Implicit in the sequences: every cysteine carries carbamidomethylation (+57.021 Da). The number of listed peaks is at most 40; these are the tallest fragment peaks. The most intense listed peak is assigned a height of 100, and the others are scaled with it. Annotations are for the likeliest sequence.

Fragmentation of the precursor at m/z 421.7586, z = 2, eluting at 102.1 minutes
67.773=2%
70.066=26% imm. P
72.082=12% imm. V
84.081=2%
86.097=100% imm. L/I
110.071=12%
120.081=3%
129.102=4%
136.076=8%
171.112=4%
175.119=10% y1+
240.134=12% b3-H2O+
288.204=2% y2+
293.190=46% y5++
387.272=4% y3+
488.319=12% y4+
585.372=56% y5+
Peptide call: GSLPTVLR (near certain)
Modifications: none
Precursor mass error: +0.6 ppm
Backbone bonds with an ion: 5 of 7
Species: Pseudomonas putida
Order taken from the database: G1-L3

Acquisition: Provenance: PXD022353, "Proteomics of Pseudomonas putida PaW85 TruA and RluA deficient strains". Source organism: Pseudomonas putida KT2440. The protease here was trypsin. MS instrument: LTQ Orbitrap XL.